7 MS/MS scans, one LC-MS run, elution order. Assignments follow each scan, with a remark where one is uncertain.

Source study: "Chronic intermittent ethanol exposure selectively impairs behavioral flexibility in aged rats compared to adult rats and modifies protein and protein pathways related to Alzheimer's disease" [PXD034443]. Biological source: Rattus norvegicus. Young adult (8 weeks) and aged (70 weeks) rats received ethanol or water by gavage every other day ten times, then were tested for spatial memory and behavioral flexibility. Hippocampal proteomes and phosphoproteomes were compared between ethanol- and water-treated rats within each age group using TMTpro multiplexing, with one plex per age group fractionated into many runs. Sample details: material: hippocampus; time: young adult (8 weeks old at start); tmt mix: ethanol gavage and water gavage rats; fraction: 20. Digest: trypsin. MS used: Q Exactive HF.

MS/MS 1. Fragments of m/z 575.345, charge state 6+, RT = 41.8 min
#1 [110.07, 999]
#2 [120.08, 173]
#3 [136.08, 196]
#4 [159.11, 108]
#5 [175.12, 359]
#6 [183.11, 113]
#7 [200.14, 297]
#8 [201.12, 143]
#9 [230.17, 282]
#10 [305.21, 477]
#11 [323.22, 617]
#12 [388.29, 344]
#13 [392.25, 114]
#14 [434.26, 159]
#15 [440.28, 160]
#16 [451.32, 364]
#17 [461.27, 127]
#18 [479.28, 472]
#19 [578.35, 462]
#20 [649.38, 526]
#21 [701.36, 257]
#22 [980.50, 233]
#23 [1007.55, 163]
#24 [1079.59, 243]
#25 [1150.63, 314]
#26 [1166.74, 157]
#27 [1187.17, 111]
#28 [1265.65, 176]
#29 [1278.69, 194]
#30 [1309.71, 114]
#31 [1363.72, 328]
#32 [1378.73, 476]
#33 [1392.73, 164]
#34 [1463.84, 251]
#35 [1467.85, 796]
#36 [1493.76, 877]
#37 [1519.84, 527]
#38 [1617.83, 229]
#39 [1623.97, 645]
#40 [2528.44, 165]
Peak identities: y12 1519.84, b4 649.38, intact tag 305.21, b2 479.28, b3 578.35, y1 175.12, y7 701.36, b2-H2O 461.27, b1 392.25
Proposed peptides:
1. [+304.2071]-SSVALSVDK[+304.2071]K[+304.2071]PTSTK[+304.2071]PSSSAPR 90%
Intensity explained: 26%
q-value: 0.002

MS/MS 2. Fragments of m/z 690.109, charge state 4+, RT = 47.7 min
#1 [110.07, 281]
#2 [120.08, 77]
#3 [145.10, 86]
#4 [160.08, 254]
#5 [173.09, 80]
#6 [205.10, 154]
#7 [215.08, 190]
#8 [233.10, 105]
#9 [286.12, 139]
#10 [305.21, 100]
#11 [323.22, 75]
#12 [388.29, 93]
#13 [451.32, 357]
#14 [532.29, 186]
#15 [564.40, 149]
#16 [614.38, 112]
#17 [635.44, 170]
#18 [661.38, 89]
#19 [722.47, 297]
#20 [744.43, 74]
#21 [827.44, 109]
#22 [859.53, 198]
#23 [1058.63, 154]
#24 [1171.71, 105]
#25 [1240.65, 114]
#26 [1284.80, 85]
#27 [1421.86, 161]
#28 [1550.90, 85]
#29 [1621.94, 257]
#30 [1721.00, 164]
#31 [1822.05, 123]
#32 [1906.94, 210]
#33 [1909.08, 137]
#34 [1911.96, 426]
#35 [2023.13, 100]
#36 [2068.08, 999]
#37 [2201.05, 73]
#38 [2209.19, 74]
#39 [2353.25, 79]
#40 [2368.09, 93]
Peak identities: nothing assigned
Proposed peptides: no confident match

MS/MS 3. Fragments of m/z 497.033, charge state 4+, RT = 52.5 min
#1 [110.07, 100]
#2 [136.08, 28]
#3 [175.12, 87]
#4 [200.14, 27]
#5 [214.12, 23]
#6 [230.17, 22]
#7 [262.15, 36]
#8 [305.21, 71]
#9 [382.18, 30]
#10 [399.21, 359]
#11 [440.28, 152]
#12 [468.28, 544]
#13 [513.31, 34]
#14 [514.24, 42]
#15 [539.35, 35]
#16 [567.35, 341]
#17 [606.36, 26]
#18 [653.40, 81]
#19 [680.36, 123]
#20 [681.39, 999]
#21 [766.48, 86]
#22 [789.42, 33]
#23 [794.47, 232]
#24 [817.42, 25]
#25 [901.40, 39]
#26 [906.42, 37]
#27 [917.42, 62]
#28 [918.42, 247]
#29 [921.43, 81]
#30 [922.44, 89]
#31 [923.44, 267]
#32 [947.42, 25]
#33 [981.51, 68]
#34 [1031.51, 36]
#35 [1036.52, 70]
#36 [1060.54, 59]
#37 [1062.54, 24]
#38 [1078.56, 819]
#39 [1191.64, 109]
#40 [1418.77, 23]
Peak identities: y10 1078.56, y3 468.28, internal AGNR 399.21, b5 794.47, y13^2+ 680.36, y11 1191.64, imm H 110.07, y1 175.12, intact tag 305.21, y10-H2O 1060.54, b2 513.31
Proposed peptides:
1. [+304.2071]-AHLPALSSPPAGNRHR 75%

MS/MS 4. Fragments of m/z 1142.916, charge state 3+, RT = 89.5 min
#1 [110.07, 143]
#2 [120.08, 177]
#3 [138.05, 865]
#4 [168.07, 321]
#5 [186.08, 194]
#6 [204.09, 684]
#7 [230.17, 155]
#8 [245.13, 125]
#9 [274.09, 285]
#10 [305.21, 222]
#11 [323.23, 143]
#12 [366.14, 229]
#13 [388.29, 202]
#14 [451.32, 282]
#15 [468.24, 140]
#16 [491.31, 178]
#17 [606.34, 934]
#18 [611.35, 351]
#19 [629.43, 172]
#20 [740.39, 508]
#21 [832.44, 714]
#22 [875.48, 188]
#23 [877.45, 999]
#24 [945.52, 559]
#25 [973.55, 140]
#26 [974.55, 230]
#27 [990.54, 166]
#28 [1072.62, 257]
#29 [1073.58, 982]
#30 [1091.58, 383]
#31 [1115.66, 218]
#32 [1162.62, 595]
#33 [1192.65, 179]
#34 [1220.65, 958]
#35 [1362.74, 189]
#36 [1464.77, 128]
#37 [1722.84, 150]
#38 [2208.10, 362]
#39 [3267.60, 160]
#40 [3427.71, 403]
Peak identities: nothing assigned
Proposed peptides: none found

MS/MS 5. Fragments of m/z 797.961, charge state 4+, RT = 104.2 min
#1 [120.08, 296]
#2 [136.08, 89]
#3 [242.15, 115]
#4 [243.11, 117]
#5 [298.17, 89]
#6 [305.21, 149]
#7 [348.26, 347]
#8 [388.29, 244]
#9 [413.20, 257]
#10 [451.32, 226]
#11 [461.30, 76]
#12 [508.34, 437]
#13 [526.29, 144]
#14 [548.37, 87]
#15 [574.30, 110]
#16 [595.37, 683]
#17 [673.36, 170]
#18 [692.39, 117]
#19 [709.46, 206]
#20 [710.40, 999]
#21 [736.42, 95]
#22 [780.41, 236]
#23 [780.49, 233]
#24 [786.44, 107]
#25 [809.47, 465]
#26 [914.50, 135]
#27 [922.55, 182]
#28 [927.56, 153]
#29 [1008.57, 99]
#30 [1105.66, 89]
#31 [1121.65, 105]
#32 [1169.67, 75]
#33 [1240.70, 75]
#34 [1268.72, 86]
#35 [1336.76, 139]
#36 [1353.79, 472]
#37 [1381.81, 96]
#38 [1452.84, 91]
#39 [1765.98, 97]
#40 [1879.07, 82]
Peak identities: imm F 120.08, y1 451.32, intact tag 305.21, b10 1879.07
Proposed peptides:
1. [+42.0106]-M[+15.9949]PQK[+304.2071]IEEIK[+304.2071]DFLLTAWQK[+304.2071] 35%
2. [+304.2071]-HPAAK[+304.2071]GTVEK[+304.2071]QENSPGHGK[+304.2071] 20%
The fragments do not clearly separate these candidates.

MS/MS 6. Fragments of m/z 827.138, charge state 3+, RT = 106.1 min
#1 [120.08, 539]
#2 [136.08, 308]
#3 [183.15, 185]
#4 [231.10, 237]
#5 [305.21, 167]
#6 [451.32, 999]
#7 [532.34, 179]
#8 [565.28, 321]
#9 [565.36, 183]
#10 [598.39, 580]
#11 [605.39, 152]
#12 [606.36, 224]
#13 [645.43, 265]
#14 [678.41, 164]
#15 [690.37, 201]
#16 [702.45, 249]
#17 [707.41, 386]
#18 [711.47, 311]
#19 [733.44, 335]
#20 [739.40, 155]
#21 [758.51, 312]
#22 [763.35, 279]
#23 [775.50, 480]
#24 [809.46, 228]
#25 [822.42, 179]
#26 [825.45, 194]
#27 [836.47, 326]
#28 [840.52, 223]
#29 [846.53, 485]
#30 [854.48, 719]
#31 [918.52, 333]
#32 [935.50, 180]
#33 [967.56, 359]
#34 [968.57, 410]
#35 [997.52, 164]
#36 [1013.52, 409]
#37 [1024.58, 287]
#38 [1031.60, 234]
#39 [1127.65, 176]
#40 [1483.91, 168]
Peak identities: y1 451.32, b6 1013.52, imm Y 136.08, b4 825.45, y7 1127.65, intact tag 305.21, b3 678.41
Proposed peptides:
1. [+304.2071]-M[+15.9949]LLM[+15.9949]MGLLLPLTYAMK[+304.2071] 40%
2. [+304.2071]-M[+15.9949]LLMM[+15.9949]GLLLPLTYAMK[+304.2071] 15%
Too few site-determining ions to place the modification firmly.

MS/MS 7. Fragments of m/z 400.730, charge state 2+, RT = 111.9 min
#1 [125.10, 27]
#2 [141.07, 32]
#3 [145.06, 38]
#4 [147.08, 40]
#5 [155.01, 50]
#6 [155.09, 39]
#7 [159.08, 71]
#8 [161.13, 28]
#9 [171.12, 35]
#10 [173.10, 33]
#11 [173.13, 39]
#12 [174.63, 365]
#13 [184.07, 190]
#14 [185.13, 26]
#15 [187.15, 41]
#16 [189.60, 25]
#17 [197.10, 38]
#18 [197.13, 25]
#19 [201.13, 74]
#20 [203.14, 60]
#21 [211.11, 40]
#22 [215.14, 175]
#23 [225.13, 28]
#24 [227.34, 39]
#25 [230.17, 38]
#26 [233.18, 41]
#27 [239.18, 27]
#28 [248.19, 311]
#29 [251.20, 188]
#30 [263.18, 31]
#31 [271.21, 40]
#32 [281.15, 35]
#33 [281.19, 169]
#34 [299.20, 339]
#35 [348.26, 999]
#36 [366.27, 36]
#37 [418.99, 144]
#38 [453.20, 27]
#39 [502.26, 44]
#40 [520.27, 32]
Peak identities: nothing assigned
Proposed peptides: unidentified